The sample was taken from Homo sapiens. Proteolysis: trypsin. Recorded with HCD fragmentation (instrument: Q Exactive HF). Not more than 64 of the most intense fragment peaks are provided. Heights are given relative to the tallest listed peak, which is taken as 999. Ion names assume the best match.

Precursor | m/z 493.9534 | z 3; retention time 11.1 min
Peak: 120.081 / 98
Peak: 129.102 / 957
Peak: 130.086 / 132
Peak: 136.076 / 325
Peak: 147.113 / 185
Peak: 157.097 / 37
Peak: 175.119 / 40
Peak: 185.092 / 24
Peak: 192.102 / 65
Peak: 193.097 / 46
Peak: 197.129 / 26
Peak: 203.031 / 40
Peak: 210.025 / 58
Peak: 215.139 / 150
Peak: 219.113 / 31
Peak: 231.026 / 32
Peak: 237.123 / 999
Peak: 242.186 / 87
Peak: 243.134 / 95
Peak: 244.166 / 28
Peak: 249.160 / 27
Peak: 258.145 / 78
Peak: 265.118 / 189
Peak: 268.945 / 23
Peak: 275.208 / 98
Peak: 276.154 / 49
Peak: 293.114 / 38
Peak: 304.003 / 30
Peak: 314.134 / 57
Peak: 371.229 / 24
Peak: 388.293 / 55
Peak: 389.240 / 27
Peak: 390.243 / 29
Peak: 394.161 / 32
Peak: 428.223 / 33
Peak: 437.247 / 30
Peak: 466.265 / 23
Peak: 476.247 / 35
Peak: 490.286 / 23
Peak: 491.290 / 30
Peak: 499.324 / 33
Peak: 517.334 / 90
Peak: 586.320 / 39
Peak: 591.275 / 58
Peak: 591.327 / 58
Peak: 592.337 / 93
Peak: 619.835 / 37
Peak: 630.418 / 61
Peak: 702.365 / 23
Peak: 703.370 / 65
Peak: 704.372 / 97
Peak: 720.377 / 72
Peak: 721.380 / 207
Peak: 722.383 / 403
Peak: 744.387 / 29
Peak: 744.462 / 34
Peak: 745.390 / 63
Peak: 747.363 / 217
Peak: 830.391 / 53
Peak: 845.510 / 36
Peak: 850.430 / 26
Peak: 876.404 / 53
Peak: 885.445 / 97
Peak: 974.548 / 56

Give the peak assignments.
129.102 -> y1-H2O; 130.086 -> y1-NH3; 136.076 -> imm Y; 147.113 -> y1; 242.186 -> b2; 275.208 -> y2; 388.293 -> y3; 499.324 -> y4-H2O; 517.334 -> y4; 619.835 -> y10(2+); 630.418 -> y5; 744.462 -> y6; 845.510 -> y7; 850.430 -> b7; 974.548 -> y8

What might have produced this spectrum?
LKTYETNLEIKK (confidence 0.99)

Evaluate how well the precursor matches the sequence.
Theoretical m/z = 493.9521, thus error = +2.6 ppm.